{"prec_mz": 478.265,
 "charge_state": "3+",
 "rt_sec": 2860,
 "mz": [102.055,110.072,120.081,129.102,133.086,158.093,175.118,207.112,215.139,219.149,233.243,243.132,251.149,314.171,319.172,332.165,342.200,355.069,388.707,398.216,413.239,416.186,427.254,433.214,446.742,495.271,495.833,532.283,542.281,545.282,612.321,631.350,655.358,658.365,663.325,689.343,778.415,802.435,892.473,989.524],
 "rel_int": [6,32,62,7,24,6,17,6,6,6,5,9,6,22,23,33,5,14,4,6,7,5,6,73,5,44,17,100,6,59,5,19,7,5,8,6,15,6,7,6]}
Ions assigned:
ion	m/z
y(1)	175.118
y(3)	319.172
y(4)	433.214
y(5)	532.283
y(6)	631.350
y(7)	778.415
b(2)	243.132
b(3)	314.171
b(4)	427.254
b(6)	655.358
b(7)	802.435
y(1)-NH3	158.093
y(4)-NH3	416.186
a(2)	215.139
int. LVE	342.200
int. EALV	413.239
immonium E	102.055
immonium F	120.081
Call: IEALVEFVVNGSR
Match probability: 99%
Modified residues: none
Chemical formula: C64H105N17O20
Calculated monoisotopic mass: 1431.7722 Da
Intensity explained: 56%
Bonds covered: 9 of 12
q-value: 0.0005
Order taken from the database: I1-E2, V5-E6, G11-S12

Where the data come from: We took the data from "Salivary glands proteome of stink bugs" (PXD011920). Experimental condition: material: salivary glands (mature females); extract: soluble protein, trypsin digest. Enzyme used for proteolysis: trypsin. MS/MS acquired on Q Exactive Plus.